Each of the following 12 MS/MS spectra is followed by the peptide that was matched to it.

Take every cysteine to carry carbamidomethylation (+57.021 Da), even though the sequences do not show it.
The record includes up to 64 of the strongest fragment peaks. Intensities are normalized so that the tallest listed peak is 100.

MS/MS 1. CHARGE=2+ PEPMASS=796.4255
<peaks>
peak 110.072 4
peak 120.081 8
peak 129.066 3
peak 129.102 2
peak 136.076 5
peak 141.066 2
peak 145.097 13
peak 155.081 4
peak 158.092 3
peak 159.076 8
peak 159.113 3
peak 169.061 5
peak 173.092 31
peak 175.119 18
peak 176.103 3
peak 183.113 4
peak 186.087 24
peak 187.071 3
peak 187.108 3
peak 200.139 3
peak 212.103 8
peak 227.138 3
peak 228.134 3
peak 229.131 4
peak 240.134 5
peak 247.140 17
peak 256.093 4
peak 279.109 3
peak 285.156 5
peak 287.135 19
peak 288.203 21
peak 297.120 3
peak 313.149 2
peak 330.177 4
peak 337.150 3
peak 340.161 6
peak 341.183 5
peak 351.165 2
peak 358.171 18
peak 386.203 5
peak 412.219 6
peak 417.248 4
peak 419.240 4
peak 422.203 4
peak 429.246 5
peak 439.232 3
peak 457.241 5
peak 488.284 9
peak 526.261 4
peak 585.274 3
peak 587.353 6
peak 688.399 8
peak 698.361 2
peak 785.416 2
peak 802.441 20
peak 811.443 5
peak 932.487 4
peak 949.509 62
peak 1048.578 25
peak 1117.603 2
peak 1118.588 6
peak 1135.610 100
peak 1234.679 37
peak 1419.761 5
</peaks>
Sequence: ATGQVSVFNTVAELR (99%)
Modified residues: none
Calculated monoisotopic mass: 1590.8366 Da
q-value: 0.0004
Identified fragments:
120.08,imm. F
141.07,int. TG-H2O
145.10,a2+
155.08,b2-H2O+
158.09,y1-NH3+
159.08,int. TG
159.11,int. VS-CO
173.09,b2+
175.12,y1+
186.09,int. GQ
187.11,int. VS
200.14,int. QV-CO
212.10,b3-H2O+
228.13,int. QV
285.16,int. GQV
287.14,int. TGQ
288.20,y2+
330.18,a4+
340.16,b4-H2O+
358.17,b4+
386.20,int. TGQV
417.25,y3+
429.25,a5+
439.23,b5-H2O+
457.24,b5+
488.28,y4+
526.26,b6-H2O+
587.35,y5+
688.40,y6+
785.42,y7-NH3+
802.44,y7+
932.49,y8-NH3+
949.51,y8+
1048.58,y9+
1117.60,y10-H2O+
1118.59,y10-NH3+
1135.61,y10+
1234.68,y11+
1419.76,y13+

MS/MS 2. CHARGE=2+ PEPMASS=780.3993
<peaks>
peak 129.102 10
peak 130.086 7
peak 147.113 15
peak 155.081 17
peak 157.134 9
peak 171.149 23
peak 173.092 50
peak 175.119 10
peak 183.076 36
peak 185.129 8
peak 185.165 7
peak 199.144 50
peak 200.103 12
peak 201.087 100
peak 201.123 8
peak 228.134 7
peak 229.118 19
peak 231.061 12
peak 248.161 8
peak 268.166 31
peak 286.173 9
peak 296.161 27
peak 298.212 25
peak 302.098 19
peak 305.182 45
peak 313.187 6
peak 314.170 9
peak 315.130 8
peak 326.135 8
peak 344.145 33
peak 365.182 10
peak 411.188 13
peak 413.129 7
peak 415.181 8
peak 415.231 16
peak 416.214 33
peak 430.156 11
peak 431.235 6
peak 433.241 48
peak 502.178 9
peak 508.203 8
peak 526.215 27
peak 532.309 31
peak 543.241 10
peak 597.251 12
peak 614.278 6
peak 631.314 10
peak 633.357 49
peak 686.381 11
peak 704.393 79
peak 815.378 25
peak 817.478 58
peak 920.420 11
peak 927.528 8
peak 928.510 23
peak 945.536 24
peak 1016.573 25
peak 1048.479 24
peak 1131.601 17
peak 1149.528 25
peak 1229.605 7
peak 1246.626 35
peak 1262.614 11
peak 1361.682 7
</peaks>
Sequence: EAIDDAQLATVQGTK (99%)
Modified residues: none
Calculated monoisotopic mass: 1558.7839 Da
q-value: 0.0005
Identified fragments:
129.10,y1-H2O+
130.09,y1-NH3+
147.11,y1+
157.13,int. AI-CO
173.09,a2+
183.08,b2-H2O+
185.13,int. AI
200.10,int. AQ
201.09,b2+
201.12,int. TV
228.13,int. VQ
229.12,int. ID
231.06,int. DD
248.16,y2+
286.17,a3+
296.16,b3-H2O+
302.10,int. DDA
305.18,y3+
313.19,int. AQL
314.17,b3+
315.13,int. DAQ
344.15,int. IDD
411.19,b4-H2O+
415.18,int. AIDD
415.23,y4-H2O+
416.21,y4-NH3+
430.16,int. DDAQ
433.24,y4+
526.22,b5-H2O+
532.31,y5+
597.25,b6-H2O+
633.36,y6+
686.38,y7-H2O+
704.39,y7+
817.48,y8+
927.53,y9-H2O+
928.51,y9-NH3+
945.54,y9+
1016.57,y10+
1131.60,y11+
1229.61,y12-NH3+
1246.63,y12+

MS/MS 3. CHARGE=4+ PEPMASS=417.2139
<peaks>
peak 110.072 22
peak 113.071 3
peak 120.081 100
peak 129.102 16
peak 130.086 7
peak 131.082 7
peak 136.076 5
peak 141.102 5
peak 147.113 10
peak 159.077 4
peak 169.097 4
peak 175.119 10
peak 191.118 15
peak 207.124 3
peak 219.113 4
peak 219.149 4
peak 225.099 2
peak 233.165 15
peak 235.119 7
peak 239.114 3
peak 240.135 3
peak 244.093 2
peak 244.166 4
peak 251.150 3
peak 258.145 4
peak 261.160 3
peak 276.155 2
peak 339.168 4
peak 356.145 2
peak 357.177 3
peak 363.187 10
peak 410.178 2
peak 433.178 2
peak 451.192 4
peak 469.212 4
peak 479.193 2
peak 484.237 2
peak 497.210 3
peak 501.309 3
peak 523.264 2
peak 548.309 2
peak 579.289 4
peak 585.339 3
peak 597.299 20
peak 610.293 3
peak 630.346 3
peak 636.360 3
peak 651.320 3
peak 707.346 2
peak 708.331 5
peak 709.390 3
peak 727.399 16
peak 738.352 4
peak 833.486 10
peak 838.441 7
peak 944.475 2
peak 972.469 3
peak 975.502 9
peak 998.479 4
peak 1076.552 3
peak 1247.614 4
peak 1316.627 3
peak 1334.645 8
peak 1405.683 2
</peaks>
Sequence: IFASGNTHLQPHSEK (99%)
Modified residues: none
Calculated monoisotopic mass: 1664.8271 Da
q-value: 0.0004
Identified fragments:
110.07,imm. H
120.08,imm. F
129.10,y1-H2O+
130.09,y1-NH3+
131.08,int. AS-CO
147.11,y1+
159.08,int. AS
191.12,int. FA-CO
207.12,int. PH-CO
219.11,int. FA
225.10,int. HS
233.17,a2+
235.12,int. PH
239.11,int. TH
251.15,int. HL
258.15,y2-H2O+
261.16,b2+
276.16,y2+
363.19,y3+
410.18,int. GNTH
451.19,int. PHSE
579.29,y5-H2O+
597.30,y5+
707.35,y6-H2O+
708.33,y6-NH3+
838.44,y7+
975.50,y8+
1076.55,y9+
1247.61,y11+
1316.63,y12-H2O+
1334.65,y12+
1405.68,y13+

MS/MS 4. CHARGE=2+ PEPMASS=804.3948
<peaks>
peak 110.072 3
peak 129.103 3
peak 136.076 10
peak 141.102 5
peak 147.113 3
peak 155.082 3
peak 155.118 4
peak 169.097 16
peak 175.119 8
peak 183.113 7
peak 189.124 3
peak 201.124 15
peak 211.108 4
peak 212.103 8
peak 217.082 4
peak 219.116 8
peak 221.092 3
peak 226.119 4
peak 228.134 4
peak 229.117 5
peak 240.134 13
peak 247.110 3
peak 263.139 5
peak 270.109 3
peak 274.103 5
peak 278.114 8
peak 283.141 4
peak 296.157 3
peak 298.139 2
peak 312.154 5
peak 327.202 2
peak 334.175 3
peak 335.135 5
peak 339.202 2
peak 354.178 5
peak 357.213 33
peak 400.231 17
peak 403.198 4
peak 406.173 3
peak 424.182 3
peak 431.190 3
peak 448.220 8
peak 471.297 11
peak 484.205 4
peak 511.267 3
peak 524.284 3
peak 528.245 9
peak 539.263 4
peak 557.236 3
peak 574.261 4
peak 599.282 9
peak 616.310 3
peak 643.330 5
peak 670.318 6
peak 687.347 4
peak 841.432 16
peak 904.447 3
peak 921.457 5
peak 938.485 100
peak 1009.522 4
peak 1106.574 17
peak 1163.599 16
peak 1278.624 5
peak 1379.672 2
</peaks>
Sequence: EVTDGPAPPTGWPQR (99%)
Modified residues: none
Calculated monoisotopic mass: 1606.7740 Da
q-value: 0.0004
Identified fragments:
141.10,int. PA-CO
155.08,int. GP
169.10,int. PA
175.12,y1+
201.12,a2+
211.11,b2-H2O+
217.08,int. TD
226.12,int. PQ
229.12,b2+
270.11,int. DGP
274.10,int. TDG
312.15,b3-H2O+
400.23,y3+
484.21,b5-H2O+
539.26,int. PPTGW
643.33,y5+
841.43,y7+
921.46,y8-NH3+
938.49,y8+
1009.52,y9+
1106.57,y10+
1163.60,y11+
1278.62,y12+
1379.67,y13+

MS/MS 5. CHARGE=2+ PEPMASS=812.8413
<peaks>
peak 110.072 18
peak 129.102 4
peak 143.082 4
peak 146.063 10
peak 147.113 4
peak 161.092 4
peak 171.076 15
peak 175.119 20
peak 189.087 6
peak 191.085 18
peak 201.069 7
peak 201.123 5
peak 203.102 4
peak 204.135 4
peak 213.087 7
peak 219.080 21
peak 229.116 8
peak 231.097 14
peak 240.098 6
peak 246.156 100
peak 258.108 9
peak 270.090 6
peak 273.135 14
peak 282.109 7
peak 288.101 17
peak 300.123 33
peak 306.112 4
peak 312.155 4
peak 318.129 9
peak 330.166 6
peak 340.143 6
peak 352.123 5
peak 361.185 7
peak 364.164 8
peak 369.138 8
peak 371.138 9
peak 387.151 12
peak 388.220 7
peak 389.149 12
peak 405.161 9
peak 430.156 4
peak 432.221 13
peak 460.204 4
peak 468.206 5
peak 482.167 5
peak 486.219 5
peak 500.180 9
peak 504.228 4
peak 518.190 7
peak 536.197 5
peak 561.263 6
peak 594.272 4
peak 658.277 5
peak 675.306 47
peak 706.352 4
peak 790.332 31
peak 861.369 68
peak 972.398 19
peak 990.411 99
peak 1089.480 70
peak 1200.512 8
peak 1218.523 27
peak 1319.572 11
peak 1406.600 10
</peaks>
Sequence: MSSTEVEADNEADAR (99%)
Modified residues: none
Calculated monoisotopic mass: 1623.6682 Da
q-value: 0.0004
Identified fragments:
161.09,int. ST-CO
171.08,int. ST-H2O
175.12,y1+
189.09,int. ST
191.09,a2+
201.07,b2-H2O+
203.10,int. TE-CO
213.09,int. TE-H2O
219.08,b2+
231.10,int. TE
246.16,y2+
258.11,int. ADA
288.10,b3-H2O+
306.11,b3+
312.16,int. TEV-H2O
318.13,int. STE
330.17,int. TEV
361.19,y3+
387.15,int. EADA
389.15,b4-H2O+
405.16,int. SSTE
430.16,int. EADN
432.22,y4+
518.19,b5-H2O+
536.20,b5+
561.26,y5+
658.28,y6-NH3+
675.31,y6+
790.33,y7+
861.37,y8+
972.40,y9-H2O+
990.41,y9+
1089.48,y10+
1200.51,y11-H2O+
1218.52,y11+
1319.57,y12+
1406.60,y13+

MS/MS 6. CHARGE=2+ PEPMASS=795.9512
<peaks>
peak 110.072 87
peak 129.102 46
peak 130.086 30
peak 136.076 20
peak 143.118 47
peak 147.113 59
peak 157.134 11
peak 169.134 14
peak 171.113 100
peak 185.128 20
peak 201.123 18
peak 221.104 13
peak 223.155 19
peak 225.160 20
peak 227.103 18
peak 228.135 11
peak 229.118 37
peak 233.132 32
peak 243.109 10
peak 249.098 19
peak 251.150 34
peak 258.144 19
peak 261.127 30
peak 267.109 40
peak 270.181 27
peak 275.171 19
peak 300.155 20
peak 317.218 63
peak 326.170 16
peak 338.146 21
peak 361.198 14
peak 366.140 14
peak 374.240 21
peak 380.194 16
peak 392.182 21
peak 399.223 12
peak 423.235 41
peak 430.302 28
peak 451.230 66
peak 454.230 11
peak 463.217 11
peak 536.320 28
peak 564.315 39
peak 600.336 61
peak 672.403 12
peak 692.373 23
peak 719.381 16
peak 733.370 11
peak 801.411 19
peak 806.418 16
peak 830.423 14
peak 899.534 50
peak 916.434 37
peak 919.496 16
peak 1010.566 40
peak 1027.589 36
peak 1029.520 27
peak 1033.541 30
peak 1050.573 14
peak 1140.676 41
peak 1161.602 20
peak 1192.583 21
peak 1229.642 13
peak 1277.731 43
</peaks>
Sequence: IAEHLQGGLNQIGLK (99%)
Modified residues: none
Calculated monoisotopic mass: 1589.8889 Da
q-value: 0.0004
Identified fragments:
110.07,imm. H
129.10,y1-H2O+
130.09,y1-NH3+
143.12,int. GL-CO
147.11,y1+
157.13,a2+
171.11,int. GL
185.13,b2+
223.16,int. HL-CO
228.14,int. LN
243.11,int. NQ
249.10,int. EH-H2O
251.15,int. HL
267.11,int. EH
317.22,y3+
338.15,int. AEH
380.19,int. EHL
423.24,a4+
430.30,y4+
451.23,b4+
536.32,a5+
564.32,b5+
672.40,y6+
692.37,b6+
806.42,b8+
899.53,y9+
919.50,b9+
1010.57,y10-NH3+
1027.59,y10+
1033.54,b10+
1140.68,y11+
1161.60,b11+
1277.73,y12+

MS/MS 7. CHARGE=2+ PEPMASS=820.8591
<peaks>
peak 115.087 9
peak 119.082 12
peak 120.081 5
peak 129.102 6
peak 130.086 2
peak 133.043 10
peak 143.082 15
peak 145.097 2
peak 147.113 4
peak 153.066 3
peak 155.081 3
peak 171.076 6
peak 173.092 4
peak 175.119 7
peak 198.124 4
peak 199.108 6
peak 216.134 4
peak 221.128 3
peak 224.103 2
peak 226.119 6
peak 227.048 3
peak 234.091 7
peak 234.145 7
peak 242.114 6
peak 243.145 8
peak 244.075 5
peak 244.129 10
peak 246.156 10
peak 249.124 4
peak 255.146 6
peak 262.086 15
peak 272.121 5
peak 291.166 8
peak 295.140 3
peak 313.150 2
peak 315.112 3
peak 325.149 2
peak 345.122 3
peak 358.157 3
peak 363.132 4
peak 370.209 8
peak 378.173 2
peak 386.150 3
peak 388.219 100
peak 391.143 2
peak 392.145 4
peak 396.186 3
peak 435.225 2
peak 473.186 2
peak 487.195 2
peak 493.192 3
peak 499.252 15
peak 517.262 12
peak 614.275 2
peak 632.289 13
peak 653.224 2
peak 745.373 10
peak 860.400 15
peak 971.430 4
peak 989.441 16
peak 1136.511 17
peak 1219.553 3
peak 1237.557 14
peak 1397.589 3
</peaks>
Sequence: AATCTFEDIDEPGSK (99%)
Modified residues: only the fixed ones
Calculated monoisotopic mass: 1639.7036 Da
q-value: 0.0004
Identified fragments:
115.09,a2+
120.08,imm. F
129.10,y1-H2O+
130.09,y1-NH3+
133.04,imm. C(cam)
143.08,b2+
145.10,int. AT-CO
147.11,y1+
155.08,int. PG
173.09,int. AT
216.13,a3+
221.13,int. TF-CO
224.10,int. PGS-H2O
226.12,b3-H2O+
234.09,int. TC-CO
234.15,y2+
242.11,int. PGS
244.08,int. TC-H2O
244.13,b3+
249.12,int. TF
262.09,int. TC
291.17,y3+
345.12,int. TCT-H2O
363.13,int. TCT
370.21,y4-H2O+
386.15,b4-H2O+
388.22,y4+
392.15,int. FED
473.19,int. EDID
487.20,b5-H2O+
493.19,int. TFED
499.25,y5-H2O+
517.26,y5+
614.28,y6-H2O+
632.29,y6+
745.37,y7+
860.40,y8+
971.43,y9-H2O+
989.44,y9+
1136.51,y10+
1219.55,y11-H2O+
1237.56,y11+
1397.59,y12+

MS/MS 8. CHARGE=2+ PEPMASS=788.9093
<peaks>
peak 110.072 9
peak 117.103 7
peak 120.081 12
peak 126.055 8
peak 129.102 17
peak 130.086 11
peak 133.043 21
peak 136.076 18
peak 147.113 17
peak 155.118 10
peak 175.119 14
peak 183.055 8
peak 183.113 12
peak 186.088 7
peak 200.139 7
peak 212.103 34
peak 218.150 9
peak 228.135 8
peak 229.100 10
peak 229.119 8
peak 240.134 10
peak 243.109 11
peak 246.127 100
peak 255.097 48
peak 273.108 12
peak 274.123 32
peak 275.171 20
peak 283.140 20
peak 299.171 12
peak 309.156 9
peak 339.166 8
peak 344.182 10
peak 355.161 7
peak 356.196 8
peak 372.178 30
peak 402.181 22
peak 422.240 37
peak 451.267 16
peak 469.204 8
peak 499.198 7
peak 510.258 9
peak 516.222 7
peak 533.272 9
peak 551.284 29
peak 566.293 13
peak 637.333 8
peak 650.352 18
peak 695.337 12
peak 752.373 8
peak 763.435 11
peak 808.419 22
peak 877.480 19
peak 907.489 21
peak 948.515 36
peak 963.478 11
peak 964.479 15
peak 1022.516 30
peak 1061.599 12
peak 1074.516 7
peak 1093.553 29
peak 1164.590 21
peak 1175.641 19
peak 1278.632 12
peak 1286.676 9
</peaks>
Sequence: CLQNLANLVEFGAK (99%)
Modified residues: only the fixed ones
Calculated monoisotopic mass: 1575.8079 Da
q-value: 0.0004
Identified fragments:
120.08,imm. F
129.10,y1-H2O+
130.09,y1-NH3+
133.04,a1+
147.11,y1+
186.09,int. AN
200.14,y2-H2O+
218.15,y2+
228.14,int. NL
229.12,int. VE
243.11,int. QN
246.13,a2+
274.12,b2+
275.17,y3+
299.17,int. NLA
356.20,int. LQN
402.18,b3+
422.24,y4+
499.20,b4-NH3+
516.22,b4+
533.27,y5-H2O+
551.28,y5+
650.35,y6+
763.44,y7+
877.48,y8+
948.52,y9+
1061.60,y10+
1175.64,y11+
1286.68,y12-NH3+

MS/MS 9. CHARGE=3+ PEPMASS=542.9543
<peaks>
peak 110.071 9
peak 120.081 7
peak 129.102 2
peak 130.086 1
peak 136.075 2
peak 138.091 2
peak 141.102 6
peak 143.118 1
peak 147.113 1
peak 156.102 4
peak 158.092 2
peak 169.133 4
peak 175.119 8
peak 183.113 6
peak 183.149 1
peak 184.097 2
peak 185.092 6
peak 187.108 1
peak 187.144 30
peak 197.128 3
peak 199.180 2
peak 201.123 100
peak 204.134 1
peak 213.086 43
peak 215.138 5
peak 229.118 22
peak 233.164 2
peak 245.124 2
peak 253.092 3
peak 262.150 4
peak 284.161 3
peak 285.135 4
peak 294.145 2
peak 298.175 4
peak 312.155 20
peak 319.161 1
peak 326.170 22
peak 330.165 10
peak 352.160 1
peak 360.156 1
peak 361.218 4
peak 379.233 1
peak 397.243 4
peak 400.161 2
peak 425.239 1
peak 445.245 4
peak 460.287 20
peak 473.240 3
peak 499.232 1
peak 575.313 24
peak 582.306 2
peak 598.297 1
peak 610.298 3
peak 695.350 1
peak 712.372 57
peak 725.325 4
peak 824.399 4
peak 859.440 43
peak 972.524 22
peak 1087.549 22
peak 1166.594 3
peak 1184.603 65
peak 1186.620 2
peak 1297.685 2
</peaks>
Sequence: DLTLPDIFHDVVSR (99%)
Modified residues: none
Calculated monoisotopic mass: 1625.8413 Da
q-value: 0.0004
Identified fragments:
110.07,imm. H
120.08,imm. F
158.09,y1-NH3+
175.12,y1+
185.09,int. PD-CO
187.11,int. VS
187.14,int. LT-CO
197.13,int. LT-H2O
201.12,a2+
213.09,int. PD
215.14,int. LT
229.12,b2+
245.12,y2-NH3+
253.09,int. HD
262.15,y2+
285.14,int. FH
312.16,b3-H2O+
326.17,int. LPD
330.17,b3+
352.16,int. HDV
361.22,y3+
400.16,int. FHD
425.24,b4-H2O+
460.29,y4+
473.24,int. PDIF
499.23,int. FHDV
575.31,y5+
610.30,int. PDIFH
695.35,y6-NH3+
712.37,y6+
725.33,int. PDIFHD
859.44,y7+
972.52,y8+
1087.55,y9+
1166.59,y10-H2O+
1184.60,y10+
1297.69,y11+

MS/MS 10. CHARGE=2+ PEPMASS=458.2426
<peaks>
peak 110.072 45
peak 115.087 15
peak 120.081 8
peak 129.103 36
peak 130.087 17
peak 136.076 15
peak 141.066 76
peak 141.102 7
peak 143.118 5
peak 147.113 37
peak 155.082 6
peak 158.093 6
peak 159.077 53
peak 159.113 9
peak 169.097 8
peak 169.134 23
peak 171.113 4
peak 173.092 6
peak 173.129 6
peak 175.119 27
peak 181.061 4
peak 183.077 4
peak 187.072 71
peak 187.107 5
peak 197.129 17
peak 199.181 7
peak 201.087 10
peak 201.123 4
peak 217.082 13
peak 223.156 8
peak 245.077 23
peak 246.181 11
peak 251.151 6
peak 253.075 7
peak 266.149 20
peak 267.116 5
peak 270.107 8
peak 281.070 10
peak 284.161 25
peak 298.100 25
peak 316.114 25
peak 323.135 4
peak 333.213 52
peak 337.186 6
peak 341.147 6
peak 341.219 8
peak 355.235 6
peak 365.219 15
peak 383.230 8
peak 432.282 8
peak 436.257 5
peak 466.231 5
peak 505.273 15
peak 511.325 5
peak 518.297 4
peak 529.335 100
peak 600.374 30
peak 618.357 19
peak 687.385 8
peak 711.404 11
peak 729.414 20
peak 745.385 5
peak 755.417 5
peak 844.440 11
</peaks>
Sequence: ADEAPVSVK (99%)
Modified residues: none
Calculated monoisotopic mass: 914.4709 Da
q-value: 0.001
Identified fragments:
129.10,y1-H2O+
130.09,y1-NH3+
141.10,int. AP-CO
147.11,y1+
159.08,a2+
159.11,int. VS-CO
169.10,int. AP
169.13,int. PV-CO
173.09,int. EA-CO
183.08,int. EA-H2O
187.07,b2+
187.11,int. VS
197.13,int. PV
201.09,int. EA
217.08,int. DE-CO
245.08,int. DE
246.18,y2+
266.15,int. PVS-H2O
284.16,int. PVS
298.10,b3-H2O+
316.11,b3+
333.21,y3+
383.23,int. PVSV
432.28,y4+
511.33,y5-H2O+
529.34,y5+
600.37,y6+
711.40,y7-H2O+
729.41,y7+
844.44,y8+

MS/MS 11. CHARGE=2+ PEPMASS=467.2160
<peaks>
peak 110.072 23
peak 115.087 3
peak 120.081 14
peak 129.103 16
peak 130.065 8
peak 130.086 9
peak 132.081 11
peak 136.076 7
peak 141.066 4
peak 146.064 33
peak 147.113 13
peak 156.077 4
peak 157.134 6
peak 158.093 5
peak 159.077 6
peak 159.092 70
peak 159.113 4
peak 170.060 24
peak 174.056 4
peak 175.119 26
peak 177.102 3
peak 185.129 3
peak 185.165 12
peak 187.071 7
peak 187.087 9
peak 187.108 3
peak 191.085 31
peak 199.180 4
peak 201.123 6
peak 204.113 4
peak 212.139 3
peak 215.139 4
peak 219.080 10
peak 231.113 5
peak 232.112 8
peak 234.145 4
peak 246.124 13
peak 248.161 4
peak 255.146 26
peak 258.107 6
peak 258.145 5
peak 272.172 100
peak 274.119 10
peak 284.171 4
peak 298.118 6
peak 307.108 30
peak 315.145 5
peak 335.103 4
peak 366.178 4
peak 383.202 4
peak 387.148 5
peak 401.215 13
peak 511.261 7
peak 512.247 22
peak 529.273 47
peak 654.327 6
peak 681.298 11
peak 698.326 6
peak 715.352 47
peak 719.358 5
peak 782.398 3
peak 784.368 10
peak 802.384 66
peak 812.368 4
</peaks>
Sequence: MSWQEPR (99%)
Modified residues: none
Calculated monoisotopic mass: 932.4174 Da
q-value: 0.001
Identified fragments:
158.09,y1-NH3+
159.09,imm. W
175.12,y1+
191.09,a2+
219.08,b2+
246.12,int. SW-CO
255.15,y2-NH3+
258.11,int. QE
272.17,y2+
274.12,int. SW
315.15,int. WQ
383.20,y3-H2O+
387.15,b3-H2O+
401.22,y3+
511.26,y4-H2O+
512.25,y4-NH3+
529.27,y4+
698.33,y5-NH3+
715.35,y5+
784.37,y6-H2O+
802.38,y6+

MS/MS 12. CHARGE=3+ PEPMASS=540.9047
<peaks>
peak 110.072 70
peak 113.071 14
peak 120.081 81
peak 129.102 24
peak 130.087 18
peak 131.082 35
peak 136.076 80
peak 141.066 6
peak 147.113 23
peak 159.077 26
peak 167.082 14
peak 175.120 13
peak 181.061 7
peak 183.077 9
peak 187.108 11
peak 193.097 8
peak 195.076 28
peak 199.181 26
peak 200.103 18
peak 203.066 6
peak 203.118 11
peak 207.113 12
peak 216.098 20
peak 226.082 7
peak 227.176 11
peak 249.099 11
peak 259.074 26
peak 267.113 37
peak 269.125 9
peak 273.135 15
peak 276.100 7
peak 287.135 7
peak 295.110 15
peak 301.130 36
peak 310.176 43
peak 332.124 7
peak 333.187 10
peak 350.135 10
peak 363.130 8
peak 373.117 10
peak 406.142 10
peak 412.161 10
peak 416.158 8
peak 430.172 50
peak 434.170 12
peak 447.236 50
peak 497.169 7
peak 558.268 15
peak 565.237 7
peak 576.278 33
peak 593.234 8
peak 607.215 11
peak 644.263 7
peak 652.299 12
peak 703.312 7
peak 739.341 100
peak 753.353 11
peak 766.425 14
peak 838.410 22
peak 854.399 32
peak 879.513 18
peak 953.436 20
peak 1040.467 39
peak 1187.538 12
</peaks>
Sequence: ASQM[+15.9949]FSDVYEHYK (99%)
Modified residues: oxidation on M4
Calculated monoisotopic mass: 1619.6926 Da
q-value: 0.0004
Identified fragments:
110.07,imm. H
120.08,imm. F
129.10,y1-H2O+
130.09,y1-NH3+
131.08,a2+
136.08,imm. Y
141.07,b2-H2O+
147.11,y1+
159.08,b2+
203.07,int. SD
216.10,int. SQ
269.13,b3-H2O+
273.14,int. HY-CO
276.10,int. QM[+15.9949]
287.14,b3+
295.11,int. M[+15.9949]F
301.13,int. HY
310.18,y2+
332.12,int. FSD-H2O
350.14,int. FSD
412.16,int. YEH-H2O
416.16,b4-H2O+
430.17,int. YEH
434.17,b4+
447.24,y3+
497.17,int. M[+15.9949]FSD
558.27,y4-H2O+
576.28,y4+
593.23,int. YEHY
739.34,y5+
838.41,y6+
953.44,y7+
1040.47,y8+
1187.54,y9+

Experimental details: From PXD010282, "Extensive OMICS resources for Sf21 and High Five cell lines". Organisms in this study: Spodoptera frugiperda and Trichoplusia ni. Protease for the digest: trypsin. Note that fragments of known charge are reported as if singly charged.